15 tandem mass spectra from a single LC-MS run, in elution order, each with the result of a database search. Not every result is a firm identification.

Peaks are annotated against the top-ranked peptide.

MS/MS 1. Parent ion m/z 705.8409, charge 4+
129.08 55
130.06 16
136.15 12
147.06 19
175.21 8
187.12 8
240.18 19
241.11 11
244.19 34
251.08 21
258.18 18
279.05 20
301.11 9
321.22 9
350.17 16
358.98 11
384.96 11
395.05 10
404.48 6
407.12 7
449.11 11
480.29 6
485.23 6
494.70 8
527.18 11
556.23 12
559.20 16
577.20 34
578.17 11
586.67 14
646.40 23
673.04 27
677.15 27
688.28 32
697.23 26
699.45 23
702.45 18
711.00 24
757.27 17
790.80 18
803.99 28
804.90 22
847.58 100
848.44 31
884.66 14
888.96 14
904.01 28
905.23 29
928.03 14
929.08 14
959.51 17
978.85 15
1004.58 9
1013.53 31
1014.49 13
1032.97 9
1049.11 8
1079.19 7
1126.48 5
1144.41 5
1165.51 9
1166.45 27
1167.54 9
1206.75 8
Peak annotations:
147.06: y1 +K
677.15: y7
711.00: y14^2
803.99: y16^2 +GE
847.58: y17^2 +S
904.01: y18^2 +I
485.23: b4
556.23: b5 +A
407.12: b8^2 +VTG
1013.53: b10 +AE
1126.48: b11 +I
1144.41: b23^2
959.51: y19-18^2
240.18: b2-17
129.08: y1-18 or b2^2
646.40: y13^2 or y19^3
1014.49: b10 M+1
Likeliest peptide: KQPMAVTGAEISGEEGGDKEQSGGSLEK isolated at M+1
Est. probability: 0.99
Alternative assignments: none
Modifications: none; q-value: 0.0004; Source protein: THUMP domain-containing protein (thumpd3.L, A0A974D7M1); Location: 155-182; Precursor neutral mass: 2819.334 Da (M+1 peak)

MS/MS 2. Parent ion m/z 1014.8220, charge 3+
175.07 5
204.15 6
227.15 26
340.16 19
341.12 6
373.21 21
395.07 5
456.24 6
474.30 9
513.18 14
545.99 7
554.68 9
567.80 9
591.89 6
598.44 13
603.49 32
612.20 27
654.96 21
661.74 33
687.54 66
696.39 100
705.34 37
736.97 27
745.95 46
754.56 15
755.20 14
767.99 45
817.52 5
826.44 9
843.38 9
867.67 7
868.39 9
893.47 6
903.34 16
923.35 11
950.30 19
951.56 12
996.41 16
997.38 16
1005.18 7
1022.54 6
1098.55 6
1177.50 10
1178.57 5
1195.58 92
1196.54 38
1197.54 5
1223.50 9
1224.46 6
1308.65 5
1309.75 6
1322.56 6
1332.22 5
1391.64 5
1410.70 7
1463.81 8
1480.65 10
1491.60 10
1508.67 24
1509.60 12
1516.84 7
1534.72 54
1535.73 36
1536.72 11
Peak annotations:
204.15: y2 +GK
456.24: y4 +HD
513.18: y5 +G
826.44: y8 +TVI
1098.55: y11 +SGQ
1195.58: y12 +P
598.44: y12^2
1308.65: y13 +L
654.96: y13^2
1534.72: y15 +PE
767.99: y15^2
817.52: y16^2 +V
745.95: y22^3
395.07: b3 +QEH
340.16: b5^2 +QR
923.35: b7 +EN(deam)
554.68: b9^2 +GQ
1223.50: b10 +D
612.20: b10^2
1322.56: b11 +V
661.74: b11^2
705.34: b12^2 +S
1508.67: b13 +V
755.20: b13^2
867.67: b15^2 +PE
1177.50: y12-18
1516.84: y15-18
1391.64: b12-18
1491.60: b13-17
1480.65: a13
1196.54: y12 M+1
1224.46: b10 M+1
1509.60: b13 M+1
1535.73: y15 M+1
Likeliest peptide: QEHQREN(deam)GQDVSVPELPSGQTVIGHDGK
Est. probability: 0.85
Alternative assignments: QEHQRENGQ(deam)DVSVPELPSGQTVIGHDGK, 0.05
The doubt is over which residue is modified.
Modifications: deamidation on N7; Error: +0.1 ppm; Precursor neutral mass: 3041.444 Da

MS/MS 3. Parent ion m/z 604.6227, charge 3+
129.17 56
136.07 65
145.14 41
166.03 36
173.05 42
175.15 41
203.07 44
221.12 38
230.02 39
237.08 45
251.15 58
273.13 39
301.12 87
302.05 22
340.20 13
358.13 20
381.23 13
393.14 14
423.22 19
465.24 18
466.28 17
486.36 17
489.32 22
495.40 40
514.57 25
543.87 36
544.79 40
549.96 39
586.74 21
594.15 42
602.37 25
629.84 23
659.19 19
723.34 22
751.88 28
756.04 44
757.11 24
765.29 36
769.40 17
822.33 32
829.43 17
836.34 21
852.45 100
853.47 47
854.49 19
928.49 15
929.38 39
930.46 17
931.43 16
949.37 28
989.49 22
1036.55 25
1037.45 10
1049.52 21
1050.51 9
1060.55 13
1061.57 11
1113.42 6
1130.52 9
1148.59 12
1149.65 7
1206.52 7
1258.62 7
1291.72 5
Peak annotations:
175.15: y1 +R
489.32: y4 +NSL
602.37: y5 +L
765.29: y6 +Y
852.45: y7 +S
989.49: y8 +H
495.40: y8^2
544.79: y9^2 +V
756.04: y13^2
549.96: y14^3 +H
301.12: b2 +YH
358.13: b3 +G
723.34: b6 +YSD
822.33: b7 +V
486.36: y8-18^2
340.20: b3-18
273.13: a2
136.07: imm Y
853.47: y7 M+1
Likeliest peptide: YHGYSDVHSYLNSLR isolated at M+1
Est. probability: 0.99
Alternative assignments: none
Modifications: none; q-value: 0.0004; Source protein: Cell division cycle-associated protein 7 isoform X1 (XB5882685.L, A0A8J0U8Q3); Location: 364-378; Precursor neutral mass: 1810.846 Da (M+1 peak)

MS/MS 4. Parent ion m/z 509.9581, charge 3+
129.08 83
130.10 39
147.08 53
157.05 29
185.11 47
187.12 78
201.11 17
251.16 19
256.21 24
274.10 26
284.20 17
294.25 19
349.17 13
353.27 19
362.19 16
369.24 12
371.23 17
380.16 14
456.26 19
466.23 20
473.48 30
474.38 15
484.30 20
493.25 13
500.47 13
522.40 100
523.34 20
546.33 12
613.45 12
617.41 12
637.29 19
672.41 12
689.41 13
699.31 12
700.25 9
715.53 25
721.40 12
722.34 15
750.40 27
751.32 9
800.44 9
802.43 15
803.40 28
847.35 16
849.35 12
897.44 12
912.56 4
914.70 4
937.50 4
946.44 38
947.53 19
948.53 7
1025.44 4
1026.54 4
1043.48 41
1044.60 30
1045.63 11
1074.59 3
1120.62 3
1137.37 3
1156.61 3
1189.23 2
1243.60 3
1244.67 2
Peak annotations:
147.08: y1 +K
294.25: y2 +F
721.40: y6
849.35: y7 +K
946.44: y8 +P
1043.48: y9 +P
522.40: y9^2
1156.61: y10 +L
1243.60: y11 +S
715.53: y13^2 +SV
185.11: b2 +PS
284.20: b3 +V
371.23: b4 +S
484.30: b5 +L
1120.62: b11
617.41: b12^2 +L
129.08: y1-18
1025.44: y9-18
613.45: y11-18^2
353.27: b4-18
466.23: b5-18
157.05: a2
256.21: a3
456.26: a5
947.53: y8 M+1
1044.60: y9 M+1
1244.67: y11 M+1
Likeliest peptide: PSVSLPPKENALFK isolated at M+1
Est. probability: 0.99
Alternative assignments: none
Modifications: none; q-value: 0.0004; Precursor neutral mass: 1526.852 Da (M+1 peak)

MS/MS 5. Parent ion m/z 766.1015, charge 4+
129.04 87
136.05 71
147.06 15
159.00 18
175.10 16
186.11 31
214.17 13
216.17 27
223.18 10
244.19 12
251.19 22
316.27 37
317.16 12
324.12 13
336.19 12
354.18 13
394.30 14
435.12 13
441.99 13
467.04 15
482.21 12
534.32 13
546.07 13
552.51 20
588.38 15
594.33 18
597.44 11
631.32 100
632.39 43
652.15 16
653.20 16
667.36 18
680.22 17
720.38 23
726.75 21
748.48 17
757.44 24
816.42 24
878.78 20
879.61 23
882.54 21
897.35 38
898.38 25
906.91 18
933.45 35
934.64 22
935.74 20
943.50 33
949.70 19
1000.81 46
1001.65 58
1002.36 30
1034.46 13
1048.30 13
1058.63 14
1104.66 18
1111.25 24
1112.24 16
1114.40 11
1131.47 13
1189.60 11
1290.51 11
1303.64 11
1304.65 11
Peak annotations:
175.10: y1 +R
435.12: y3 +ME
534.32: y4 +V
631.32: y5 +P
316.27: y5^2
816.42: y7 +GK
1189.60: y10 +EIM
720.38: y12^2 +HL
878.78: y15^2 +TDT
943.50: y16^2 +E
1111.25: y19^2 +GYD
1290.51: y23^2
482.21: b4
897.35: b9
588.38: b11^2 +YD
1000.81: b18^2 or y17^2
136.05: imm Y
632.39: y5 M+1
898.38: b9 M+1
Likeliest peptide: SAWHDATAGYDETDTHLEIMGKPVMER isolated at M+1
Est. probability: 0.99
Alternative assignments: none
Modifications: none; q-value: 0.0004; Source protein: Guanidinoacetate N-methyltransferase A (gamt-a, Q7ZXG7); Location: 15-41; Precursor neutral mass: 3060.377 Da (M+1 peak)

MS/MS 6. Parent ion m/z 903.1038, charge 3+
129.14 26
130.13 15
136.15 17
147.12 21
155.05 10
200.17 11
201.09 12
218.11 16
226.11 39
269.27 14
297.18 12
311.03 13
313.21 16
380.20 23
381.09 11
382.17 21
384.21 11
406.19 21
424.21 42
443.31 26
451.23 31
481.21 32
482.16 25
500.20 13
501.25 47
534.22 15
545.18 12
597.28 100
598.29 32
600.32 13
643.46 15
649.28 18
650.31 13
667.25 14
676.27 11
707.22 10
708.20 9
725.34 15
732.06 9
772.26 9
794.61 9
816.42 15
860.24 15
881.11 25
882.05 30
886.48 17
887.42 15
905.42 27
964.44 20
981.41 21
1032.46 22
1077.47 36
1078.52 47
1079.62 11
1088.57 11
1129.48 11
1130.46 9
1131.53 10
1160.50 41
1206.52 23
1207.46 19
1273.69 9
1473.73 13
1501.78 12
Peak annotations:
147.12: y1 +Q
218.11: y2 +A
443.31: y4 +PQ
500.20: y5 +G
597.28: y6 +P
1077.47: y11
981.41: b9
1078.52: b10 +P
1206.52: b12 +GA
1501.78: b15 +PPT
201.09: y2-17
311.03: b3-17
382.17: b4-17
545.18: b5-17
964.44: b9-17
643.46: b13-18^2
534.22: a5
129.14: y1-18 or b2^2
200.17: y2-18 or b4^2
707.22: b6-18 or y7-18
725.34: y7 or b6
136.15: imm Y
598.29: y6 M+1
1079.62: b10 M+1
1207.46: b12 M+1
Likeliest peptide: QQAAYYGQAPGAPPTQPPSAQPGPQAQ isolated at M+1
Est. probability: 0.90
Alternative assignments: none
Modifications: none; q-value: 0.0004; Source protein: KH-type splicing regulatory protein S homeolog isoform X1 (khsrp.S, A0A8J0U2Y3); Location: 647-673; Precursor neutral mass: 2706.290 Da (M+1 peak)

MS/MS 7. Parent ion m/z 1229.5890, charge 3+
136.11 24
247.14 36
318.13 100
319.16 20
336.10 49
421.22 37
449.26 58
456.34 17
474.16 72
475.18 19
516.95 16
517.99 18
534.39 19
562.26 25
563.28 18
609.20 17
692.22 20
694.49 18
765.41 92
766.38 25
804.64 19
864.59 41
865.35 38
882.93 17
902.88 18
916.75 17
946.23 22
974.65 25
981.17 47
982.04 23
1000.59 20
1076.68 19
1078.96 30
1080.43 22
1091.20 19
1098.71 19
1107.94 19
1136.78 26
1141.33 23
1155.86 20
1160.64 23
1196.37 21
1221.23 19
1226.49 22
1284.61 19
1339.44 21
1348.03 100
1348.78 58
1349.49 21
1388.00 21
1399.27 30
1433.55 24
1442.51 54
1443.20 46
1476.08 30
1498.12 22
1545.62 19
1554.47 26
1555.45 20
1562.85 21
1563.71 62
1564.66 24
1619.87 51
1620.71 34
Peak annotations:
474.16: y4
765.41: y7 +PGH
864.59: y8 +V
882.93: y16^2
981.17: y18^2 +PV
1078.96: y20^2 +PV
1160.64: y21^2 +Y
1348.03: y24^2 +PYN(deam)
1442.51: y26^2 +ST
1563.71: y28^2 +NQ
1619.87: y29^2 +L
1080.43: y29^3
336.10: b3 +YTA
449.26: b4 +L
562.26: b5 +L
247.14: b2-18
318.13: b3-18
421.22: a4
136.11: imm Y
475.18: y4 M+1
766.38: y7 M+1
Likeliest peptide: YTALLNQSTPYN(deam)YPVPVRDDGNMPDVPGHPTEK
Est. probability: 0.80
Alternative assignments: none of these, 0.20
Precursor neutral mass: 3685.745 Da

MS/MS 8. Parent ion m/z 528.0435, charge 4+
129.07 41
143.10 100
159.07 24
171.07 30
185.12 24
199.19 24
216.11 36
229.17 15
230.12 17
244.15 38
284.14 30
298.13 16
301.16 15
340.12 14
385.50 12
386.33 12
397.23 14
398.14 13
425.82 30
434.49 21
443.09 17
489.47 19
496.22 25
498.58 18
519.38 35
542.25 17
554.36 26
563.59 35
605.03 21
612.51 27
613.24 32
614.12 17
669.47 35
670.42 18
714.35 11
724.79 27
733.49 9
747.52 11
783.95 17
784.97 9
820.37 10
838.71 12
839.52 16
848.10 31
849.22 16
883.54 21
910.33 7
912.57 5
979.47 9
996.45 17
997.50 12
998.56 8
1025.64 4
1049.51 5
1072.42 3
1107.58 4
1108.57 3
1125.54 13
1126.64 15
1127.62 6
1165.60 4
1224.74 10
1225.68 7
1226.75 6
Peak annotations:
284.14: y2 +HK
397.23: y3 +L
199.19: y3^2
496.22: y4 +V
298.13: y5^2 +V
996.45: y9
1125.54: y10 +E
563.59: y10^2
1224.74: y11 +V
613.24: y11^2
669.47: y12^2 +L
733.49: y13^2 +Q
489.47: y13^3
783.95: y14^2 +T
848.10: y16^2 +GA
171.07: b2 +AV
542.25: b6
129.07: y1-18
820.37: y7-18
979.47: y9-17
1107.58: y10-18
554.36: y10-18^2
143.10: a2
159.07: imm W
997.50: y9 M+1
1225.68: y11 M+1
Likeliest peptide: AVGWGATQLVESADKVVLHK isolated at M+1
Est. probability: 0.99
Alternative assignments: none
Modifications: none; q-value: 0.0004; Precursor neutral mass: 2108.145 Da (M+1 peak)

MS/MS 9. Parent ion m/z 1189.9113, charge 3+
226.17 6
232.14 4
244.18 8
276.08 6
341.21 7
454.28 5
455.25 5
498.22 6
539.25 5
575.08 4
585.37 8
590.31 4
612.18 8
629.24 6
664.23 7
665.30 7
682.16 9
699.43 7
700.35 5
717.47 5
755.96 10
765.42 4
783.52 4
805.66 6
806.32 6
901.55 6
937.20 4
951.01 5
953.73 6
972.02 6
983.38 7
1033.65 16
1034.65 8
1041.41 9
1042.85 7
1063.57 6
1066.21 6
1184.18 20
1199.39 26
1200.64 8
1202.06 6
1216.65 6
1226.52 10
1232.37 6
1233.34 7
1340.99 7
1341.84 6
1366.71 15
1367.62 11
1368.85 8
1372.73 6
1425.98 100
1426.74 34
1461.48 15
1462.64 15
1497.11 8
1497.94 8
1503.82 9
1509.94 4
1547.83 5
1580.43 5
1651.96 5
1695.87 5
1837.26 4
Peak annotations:
232.14: y2 +GR
590.31: y6
1033.65: y11
1366.71: y14 +PVH
1425.98: y27^2
1461.48: y28^2 +A
1547.83: y30^2 +TA
717.47: b8
629.24: b7-17
699.43: b8-18
1199.39: b23^2 or y23^2
1503.82: y15 or b15
1184.18: prec-18^3
1034.65: y11 M+1
1367.62: y14 M+1
Likeliest peptide: SNGTNTAAPQDIYAVN(deam)DIAFHPVHGTLATVGSDGR
Est. probability: 0.50
Alternative assignments: SNGTNTAAPQ(deam)DIYAVNDIAFHPVHGTLATVGSDGR, 0.30; SNGTNTAAPQDIYAVNDIAFHPVHGTLATVGSDGR isolated at M+1, 0.05; none of these, 0.15
The extra dalton could be deamidation or an isotope peak.
Source protein: Rae1 protein homolog (rae1.S, Q7ZZY7); Location: 262-296; Precursor neutral mass: 3566.712 Da

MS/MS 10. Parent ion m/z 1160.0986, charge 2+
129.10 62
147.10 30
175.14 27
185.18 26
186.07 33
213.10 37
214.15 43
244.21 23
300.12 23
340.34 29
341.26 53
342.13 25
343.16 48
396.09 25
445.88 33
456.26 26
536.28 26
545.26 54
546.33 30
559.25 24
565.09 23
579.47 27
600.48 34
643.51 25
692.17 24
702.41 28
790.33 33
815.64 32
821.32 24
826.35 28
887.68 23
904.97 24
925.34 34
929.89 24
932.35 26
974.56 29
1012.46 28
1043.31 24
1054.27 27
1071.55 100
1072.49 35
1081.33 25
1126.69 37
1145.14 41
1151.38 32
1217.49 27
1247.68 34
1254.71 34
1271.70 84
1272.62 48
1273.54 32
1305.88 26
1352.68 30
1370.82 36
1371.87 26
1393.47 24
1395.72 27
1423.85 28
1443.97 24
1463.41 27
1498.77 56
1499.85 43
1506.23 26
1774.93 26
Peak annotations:
147.10: y1 +K
559.25: y5
974.56: y8 +HYD
1071.55: y9 +P
1271.70: y11 +IS
1370.82: y12 +V
1498.77: y14 +GA
1774.93: y16 +FQ(deam)
545.26: b6
821.32: b8 +FQ(deam)
129.10: y1-18
341.26: y3-18
1254.71: y11-17
1423.85: y13-18
456.26: b5-18
932.35: b10-17
1151.38: prec-18^2
1072.49: y9 M+1
1272.62: y11 M+1
1371.87: y12 M+1
1499.85: y14 M+1
Likeliest peptide: LDSASAFQ(deam)GAVISPHYDSLLVK
Est. probability: 0.90
Alternative assignments: none
Modifications: deamidation on Q8; Error: +1.4 ppm; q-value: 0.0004; Precursor neutral mass: 2318.183 Da

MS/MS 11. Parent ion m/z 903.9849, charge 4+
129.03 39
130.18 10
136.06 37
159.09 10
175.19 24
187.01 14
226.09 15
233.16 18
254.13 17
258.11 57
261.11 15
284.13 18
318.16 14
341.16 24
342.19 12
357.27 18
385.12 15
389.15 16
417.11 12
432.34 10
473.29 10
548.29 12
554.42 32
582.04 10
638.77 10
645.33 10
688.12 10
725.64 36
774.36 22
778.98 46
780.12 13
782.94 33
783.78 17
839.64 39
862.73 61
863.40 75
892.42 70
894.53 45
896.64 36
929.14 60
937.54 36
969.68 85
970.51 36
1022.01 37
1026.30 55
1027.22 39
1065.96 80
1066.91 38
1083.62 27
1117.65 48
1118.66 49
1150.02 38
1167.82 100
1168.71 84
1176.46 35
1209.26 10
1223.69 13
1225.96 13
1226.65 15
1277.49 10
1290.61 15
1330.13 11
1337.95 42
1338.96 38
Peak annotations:
175.19: y1 +R
385.12: y3 +PL
554.42: y9^2
725.64: y12^2 +LND
782.94: y13^2 +D
839.64: y14^2 +L
969.68: y16^2 +FL
1026.30: y17^2 +I
1167.82: y20^2 +PGE
778.98: y20^3
1337.95: y23^2 +PDK
892.42: y23^3
1022.01: y26^3 +NFQ
1065.96: y27^3 +M
1117.65: y29^3 +GV
1150.02: y30^3 +P
261.11: b2 +YP
318.16: b3 +G
417.11: b4 +V
548.29: b5 +M
937.54: b8 +NFQ
1277.49: b11 +PDK
688.12: b12^2 +P
645.33: b6-17
233.16: a2
389.15: a4
136.06: imm Y
Likeliest peptide: YPGVMNFQPDKPGEIFLLDLNDEKLRPVPLR isolated at M+2
Est. probability: 0.98
Alternative assignments: none
Modifications: none; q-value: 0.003; Precursor neutral mass: 3611.910 Da (M+2 peak)

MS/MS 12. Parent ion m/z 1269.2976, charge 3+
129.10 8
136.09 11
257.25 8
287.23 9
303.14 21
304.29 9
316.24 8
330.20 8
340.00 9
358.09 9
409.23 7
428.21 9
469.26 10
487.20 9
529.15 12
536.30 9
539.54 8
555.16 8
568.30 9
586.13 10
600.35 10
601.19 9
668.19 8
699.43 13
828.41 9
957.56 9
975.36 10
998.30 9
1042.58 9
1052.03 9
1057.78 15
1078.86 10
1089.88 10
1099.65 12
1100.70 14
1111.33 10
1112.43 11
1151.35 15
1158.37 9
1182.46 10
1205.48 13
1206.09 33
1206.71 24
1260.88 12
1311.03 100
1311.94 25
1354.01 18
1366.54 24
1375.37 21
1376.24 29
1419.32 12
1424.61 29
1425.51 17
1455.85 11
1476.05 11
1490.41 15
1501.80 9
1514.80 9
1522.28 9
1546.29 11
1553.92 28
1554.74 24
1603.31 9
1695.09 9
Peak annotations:
303.14: y2 +QR
1099.65: y18^2
1206.09: y20^2 +PD
1311.03: y22^2 +PL
1375.37: y23^2 +E
1424.61: y24^2 +V
1553.92: y26^2 +EE
1603.31: y27^2 +V
330.20: b3 +IES
529.15: b5 +AQ
600.35: b6 +A
699.43: b7 +V
828.41: b8 +E
957.56: b9 +E
257.25: y4-18^2
136.09: imm Y
Likeliest peptide: IESAQAVEEVEPLPDDYYTRPINLTEVTTLDQR isolated at M+1
Est. probability: 0.75
Alternative assignments: IESAQAVEEVEPLPDDYYTRPIN(deam)LTEVTTLDQR, 0.05; none of these, 0.20
The extra dalton could be deamidation or an isotope peak.
Source protein: Dynactin subunit 4 (dctn4.L, A0A974DC66); Location: 223-255; Precursor neutral mass: 3804.871 Da (M+1 peak)

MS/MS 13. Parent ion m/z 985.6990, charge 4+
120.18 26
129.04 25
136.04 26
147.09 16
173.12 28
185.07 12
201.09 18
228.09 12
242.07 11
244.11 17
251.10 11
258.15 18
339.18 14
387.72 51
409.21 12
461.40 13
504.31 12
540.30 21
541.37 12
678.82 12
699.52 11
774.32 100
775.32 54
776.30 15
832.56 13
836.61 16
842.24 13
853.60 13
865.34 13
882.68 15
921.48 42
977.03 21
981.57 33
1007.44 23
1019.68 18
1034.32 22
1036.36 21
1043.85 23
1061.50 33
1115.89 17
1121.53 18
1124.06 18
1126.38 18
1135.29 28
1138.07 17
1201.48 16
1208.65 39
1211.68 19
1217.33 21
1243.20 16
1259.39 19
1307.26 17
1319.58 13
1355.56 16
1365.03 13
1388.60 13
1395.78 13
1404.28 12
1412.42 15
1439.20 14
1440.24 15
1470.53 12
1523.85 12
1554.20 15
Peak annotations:
409.21: y3 +FSR
540.30: y4 +M
339.18: y5^2 +H
774.32: y6 +P
387.72: y6^2
921.48: y7 +F
461.40: y7^2
1034.32: y8 +L
1121.53: y9 +S
1208.65: y10 +S
836.61: y14^2
258.15: b2 +EQ
1007.44: b8
504.31: b8^2
244.11: y2-18
120.18: imm F
136.04: imm Y
775.32: y6 M+1
Likeliest peptide: EQLEEHLQPLPDHDYFEFFSNDSSLFPHMFSR isolated at M+1
Est. probability: 0.85
Alternative assignments: none of these, 0.15
Modifications: none; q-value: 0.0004; Source protein: UPF3 domain-containing protein (upf3b.S, A0A974C3N8); Location: 51-82; Precursor neutral mass: 3938.767 Da (M+1 peak)

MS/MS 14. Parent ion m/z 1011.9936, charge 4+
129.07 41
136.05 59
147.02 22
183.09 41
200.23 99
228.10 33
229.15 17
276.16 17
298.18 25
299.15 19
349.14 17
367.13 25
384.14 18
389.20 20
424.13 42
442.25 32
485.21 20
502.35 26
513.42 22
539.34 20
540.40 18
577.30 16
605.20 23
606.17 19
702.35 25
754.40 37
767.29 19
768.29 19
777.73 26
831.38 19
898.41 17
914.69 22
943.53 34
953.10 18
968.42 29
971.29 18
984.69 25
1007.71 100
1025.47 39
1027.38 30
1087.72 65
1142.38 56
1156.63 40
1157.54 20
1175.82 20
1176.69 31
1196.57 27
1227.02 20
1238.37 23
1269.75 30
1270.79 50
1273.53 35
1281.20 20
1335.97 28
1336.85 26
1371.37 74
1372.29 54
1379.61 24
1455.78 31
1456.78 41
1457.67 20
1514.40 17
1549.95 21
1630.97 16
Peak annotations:
147.02: y1 +K
276.16: y2 +E
389.20: y3 +L
502.35: y4 +I
831.38: y7 +TID
968.42: y8 +H
1025.47: y9 +G
513.42: y9^2
1156.63: y10 +M
1269.75: y11 +I
1455.78: y13 +AD
1227.02: y21^2
1335.97: y23^2 +MS
1371.37: y24^2 +A
914.69: y24^3
971.29: y26^3 +GI
228.10: b2 +QV
129.07: y1-18
298.18: b3-17
384.14: b4-18
605.20: b6-17
767.29: b7-18
953.10: b18-18^2
200.23: a2
485.21: y4-17 or y8^2
1379.61: b25-17^2 or b25-18^2
136.05: imm Y
1157.54: y10 M+1
Likeliest peptide: QVSSGYYYANGIAMSTDNKYIYVADIMGHTIDILEK isolated at M+1
Est. probability: 0.30
Alternative assignments: QVSSGYYYANGIAMSTDNKYIYVADIMGHTIDLLEK isolated at M+1, 0.30; QVSSGYYYANGIAMSTDN(deam)KYIYVADIMGHTIDILEK, 0.20; none of these, 0.20
Precursor neutral mass: 4043.945 Da (M+1 peak)

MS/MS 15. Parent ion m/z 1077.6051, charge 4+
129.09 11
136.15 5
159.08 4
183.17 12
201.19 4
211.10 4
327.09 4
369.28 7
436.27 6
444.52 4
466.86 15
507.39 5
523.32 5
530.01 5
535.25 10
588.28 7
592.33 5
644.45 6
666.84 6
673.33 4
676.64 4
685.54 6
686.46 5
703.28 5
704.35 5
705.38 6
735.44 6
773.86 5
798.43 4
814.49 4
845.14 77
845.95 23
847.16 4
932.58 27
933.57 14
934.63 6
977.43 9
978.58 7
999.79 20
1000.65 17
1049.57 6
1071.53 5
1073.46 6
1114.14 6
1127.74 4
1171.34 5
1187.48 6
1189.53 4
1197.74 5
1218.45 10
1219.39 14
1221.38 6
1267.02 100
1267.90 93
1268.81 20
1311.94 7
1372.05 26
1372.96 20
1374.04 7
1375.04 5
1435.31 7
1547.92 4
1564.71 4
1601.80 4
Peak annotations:
369.28: y3 +PPR
932.58: y8
466.86: y8^2
523.32: y9^2 +I
999.79: y18^2
1218.45: y22^2
1267.02: y23^2 +P
845.14: y23^3
1372.05: y25^2 +PL
201.19: b2 +IS
977.43: b9
1564.71: b15
1127.74: y10-17
183.17: b2-18
644.45: b6-18
933.57: y8 M+1
Likeliest peptide: ISLSFNSLDPFGTGQPLPPLQVPQQVAQTTVIPPLKKPPR isolated at M+1
Est. probability: 0.85
Alternative assignments: none of these, 0.15
Modifications: none; Precursor neutral mass: 4306.391 Da (M+1 peak)

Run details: The sample derives from Xenopus laevis. Experimental condition: material: egg extract; extract: biotinylated H3.3 N-terminal tail peptide pull-down, streptavidin beads. The proteins were cleaved with trypsin. Spectra were recorded on Orbitrap Fusion using HCD fragmentation. Fragment masses are of low resolution, good to about 0.5 m/z.